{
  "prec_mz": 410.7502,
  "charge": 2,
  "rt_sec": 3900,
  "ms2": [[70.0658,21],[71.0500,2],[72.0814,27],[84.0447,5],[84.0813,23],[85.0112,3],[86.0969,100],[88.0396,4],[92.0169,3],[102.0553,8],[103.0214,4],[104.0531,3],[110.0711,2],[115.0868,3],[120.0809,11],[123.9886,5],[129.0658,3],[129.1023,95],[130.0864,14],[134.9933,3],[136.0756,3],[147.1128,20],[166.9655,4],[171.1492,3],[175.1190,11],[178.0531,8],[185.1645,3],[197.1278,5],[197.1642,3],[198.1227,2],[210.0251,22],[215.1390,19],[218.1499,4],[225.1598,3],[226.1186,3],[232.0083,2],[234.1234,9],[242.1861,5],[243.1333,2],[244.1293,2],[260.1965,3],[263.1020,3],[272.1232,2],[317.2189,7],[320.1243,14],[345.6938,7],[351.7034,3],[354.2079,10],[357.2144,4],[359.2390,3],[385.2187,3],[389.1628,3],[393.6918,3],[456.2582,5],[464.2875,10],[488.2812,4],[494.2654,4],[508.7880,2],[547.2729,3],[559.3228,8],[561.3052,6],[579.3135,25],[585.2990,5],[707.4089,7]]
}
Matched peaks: immonium K-NH3 = 84.0813 | immonium L/I = 86.0969 | immonium D = 88.0396 | immonium F = 120.0809 | y1-H2O = 129.1023 | y1-NH3 = 130.0864 | y1 = 147.1128 | b2-NH3 = 225.1598 | b2 = 242.1861 | b4-NH3++ = 244.1293 | y2 = 260.1965 | y3 = 317.2189 | int. DFG = 320.1243 | y6-NH3++ = 345.6938 | y6++ = 354.2079 | b3 = 357.2144 | y4 = 464.2875 | b5 = 561.3052 | y5 = 579.3135 | y6 = 707.4089
Hits:
1. LKDFGIK | 0.99
PTMs: none; Chemical formula: C39H65N9O10; Calculated mass: 819.4854 Da; Explained intensity: 60%; Source protein: UPF0312 protein PA0423 (PA0423, Q9I690); Position in protein: 164-170; Observed mass: 819.486 Da

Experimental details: The sample was sourced from Pseudomonas aeruginosa PAO1. Sample conditions: strain: PAO1; material: cell lysate; medium: iron-starvation medium. enzyme=trypsin. Instrument | Q Exactive.